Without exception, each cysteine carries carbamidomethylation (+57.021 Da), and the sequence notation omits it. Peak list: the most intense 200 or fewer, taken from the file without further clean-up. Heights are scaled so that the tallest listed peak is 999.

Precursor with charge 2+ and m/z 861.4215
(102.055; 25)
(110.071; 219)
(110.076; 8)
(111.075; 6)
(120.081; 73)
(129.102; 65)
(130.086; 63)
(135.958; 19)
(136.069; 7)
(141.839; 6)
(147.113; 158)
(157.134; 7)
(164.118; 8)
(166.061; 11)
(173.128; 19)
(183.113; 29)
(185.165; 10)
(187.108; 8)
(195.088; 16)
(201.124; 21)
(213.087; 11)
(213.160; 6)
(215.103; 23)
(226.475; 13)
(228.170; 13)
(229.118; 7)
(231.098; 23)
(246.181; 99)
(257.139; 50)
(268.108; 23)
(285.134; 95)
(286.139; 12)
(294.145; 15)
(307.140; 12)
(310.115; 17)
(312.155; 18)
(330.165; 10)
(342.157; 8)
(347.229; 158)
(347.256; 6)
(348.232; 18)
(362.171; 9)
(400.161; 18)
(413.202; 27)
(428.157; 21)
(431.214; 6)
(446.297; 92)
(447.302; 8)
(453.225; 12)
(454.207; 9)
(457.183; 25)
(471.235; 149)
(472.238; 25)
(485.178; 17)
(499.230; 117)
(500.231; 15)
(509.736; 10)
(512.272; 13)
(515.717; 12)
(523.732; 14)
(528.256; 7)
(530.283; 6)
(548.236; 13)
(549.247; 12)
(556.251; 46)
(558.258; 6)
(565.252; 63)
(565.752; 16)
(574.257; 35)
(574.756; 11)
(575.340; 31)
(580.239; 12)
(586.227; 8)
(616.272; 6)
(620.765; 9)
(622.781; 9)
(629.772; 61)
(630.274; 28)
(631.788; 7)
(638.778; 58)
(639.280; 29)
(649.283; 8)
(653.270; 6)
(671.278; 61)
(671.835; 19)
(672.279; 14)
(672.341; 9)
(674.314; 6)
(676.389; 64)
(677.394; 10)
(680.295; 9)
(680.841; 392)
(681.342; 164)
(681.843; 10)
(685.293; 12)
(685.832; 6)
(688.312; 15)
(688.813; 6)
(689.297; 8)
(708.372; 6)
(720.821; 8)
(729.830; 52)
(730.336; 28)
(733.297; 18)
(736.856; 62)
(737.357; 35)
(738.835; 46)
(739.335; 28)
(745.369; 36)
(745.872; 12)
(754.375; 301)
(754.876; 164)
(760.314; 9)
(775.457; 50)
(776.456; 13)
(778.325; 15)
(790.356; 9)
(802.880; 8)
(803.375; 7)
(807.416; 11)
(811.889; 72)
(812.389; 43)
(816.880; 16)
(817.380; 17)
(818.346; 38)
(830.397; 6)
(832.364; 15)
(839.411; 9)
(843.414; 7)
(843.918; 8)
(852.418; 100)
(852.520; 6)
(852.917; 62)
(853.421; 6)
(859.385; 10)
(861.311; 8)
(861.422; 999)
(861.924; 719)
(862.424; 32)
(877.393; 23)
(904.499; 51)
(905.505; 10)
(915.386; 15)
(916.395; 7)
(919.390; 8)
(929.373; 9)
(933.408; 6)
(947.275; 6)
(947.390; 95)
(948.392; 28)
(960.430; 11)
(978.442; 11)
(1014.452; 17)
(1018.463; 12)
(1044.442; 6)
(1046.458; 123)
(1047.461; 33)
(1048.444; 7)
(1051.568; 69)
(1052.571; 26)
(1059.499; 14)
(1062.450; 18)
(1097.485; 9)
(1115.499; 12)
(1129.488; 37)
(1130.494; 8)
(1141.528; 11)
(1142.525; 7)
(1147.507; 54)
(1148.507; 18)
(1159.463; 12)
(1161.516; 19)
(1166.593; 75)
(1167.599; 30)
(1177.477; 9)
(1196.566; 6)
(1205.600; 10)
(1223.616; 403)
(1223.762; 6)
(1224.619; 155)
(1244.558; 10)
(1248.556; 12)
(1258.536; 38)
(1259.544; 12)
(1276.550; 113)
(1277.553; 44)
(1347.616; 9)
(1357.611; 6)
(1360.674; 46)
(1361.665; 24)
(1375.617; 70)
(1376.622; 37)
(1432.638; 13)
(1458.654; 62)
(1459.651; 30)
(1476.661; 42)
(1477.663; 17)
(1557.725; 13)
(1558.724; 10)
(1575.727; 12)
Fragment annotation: y1 +K 147.11, y2 +V 246.18, y3 +T 347.23, y4 +V 446.30, y5 +E 575.34, y6 +T 676.39, y7 +V 775.46, y8 +E 904.50, y9 +F 1051.57, y10 +D 1166.59, y11 +G 1223.62, y12 +H 1360.67, y12²⁺ 680.84, y13²⁺ +F 754.38, y14²⁺ +D 811.89, b2 +VD 215.10, b3 +F 362.17, b4 +H 499.23, b5 +G 556.25, b6 +D 671.28, b7 +F 818.35, b8 +E 947.39, b9 +V 1046.46, b9²⁺ 523.73, b10 +T 1147.51, b10²⁺ 574.26, b11 +E 1276.55, b11²⁺ 638.78, b12 +V 1375.62, b12²⁺ 688.31, b13 +T 1476.66, b13²⁺ 738.84, b14 +V 1575.73, y1-H2O 129.10, y1-NH3 130.09, y2-H2O 228.17, y11-H2O 1205.60, y12-H2O²⁺ 671.84, y13-H2O²⁺ 745.37, y14-H2O²⁺ 802.88, b6-H2O 653.27, b8-H2O 929.37, b10-H2O 1129.49, b10-H2O²⁺ 565.25, b11-H2O 1258.54, b11-H2O²⁺ 629.77, b12-H2O 1357.61, b13-H2O 1458.65, b13-H2O²⁺ 729.83, b14-H2O 1557.73, a2 187.11, a4 471.24, a5 528.26, a7 790.36, a8 919.39, a9 1018.46, a11 1248.56, a12 1347.62, precursor-H2O²⁺ 852.42, precursor²⁺ 861.42, internal-VT-CO 173.13, internal-VT-H2O 183.11, internal-HG 195.09, internal-VT 201.12, internal-TE-H2O 213.09, internal-EV 229.12, internal-TE 231.10, internal-FH-CO 257.14, internal-FH 285.13, internal-HGD 310.12, internal-EVT-H2O 312.16, internal-EVT 330.17, internal-FHG 342.16, internal-DFH 400.16, internal-TEVT 431.21, internal-DFHG 457.18, E immonium 102.06, H immonium 110.07, F immonium 120.08, H immonium 13C 111.08, internal-FH 13C 286.14, y3 13C 348.23, y4 13C 447.30, a4 13C 472.24, b4 13C 500.23, b10-H2O²⁺ 13C 565.75, b10²⁺ 13C 574.76, b11-H2O²⁺ 13C 630.27, b11²⁺ 13C 639.28, b6 13C 672.28, y12-H2O²⁺ 13C 672.34, y6 13C 677.39, y12²⁺ 13C 681.34, y12²⁺ 13C2 681.84, b12²⁺ 13C 688.81, b13-H2O²⁺ 13C 730.34, b13²⁺ 13C 739.34, y13-H2O²⁺ 13C 745.87, y13²⁺ 13C 754.88, y7 13C 776.46, y14-H2O²⁺ 13C 803.38, y14²⁺ 13C 812.39, precursor-H2O²⁺ 13C 852.92, precursor-H2O²⁺ 13C2 853.42, precursor²⁺ 13C 861.92, precursor²⁺ 13C2 862.42, y8 13C 905.51, b8 13C 948.39, b9 13C 1047.46, y9 13C 1052.57, b10-H2O 13C 1130.49, b10 13C 1148.51, y10 13C 1167.60, y11 13C 1224.62, b11-H2O 13C 1259.54, b11 13C 1277.55, b12 13C 1376.62, b13-H2O 13C 1459.65, b13 13C 1477.66, b14-H2O 13C 1558.72
Putative peptide: VDFHGDFEVTEVTVK, 0.99
Modified residues: none; Molecular formula: C78H116N18O26; Calculated monoisotopic mass: 1720.8308 Da; Bonds covered: 14 of 14; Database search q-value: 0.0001; Residues the ladder does not order: none

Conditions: Protein cleavage by trypsin. The spectra come from Orbitrap Exploris 480, and fragmentation was by HCD.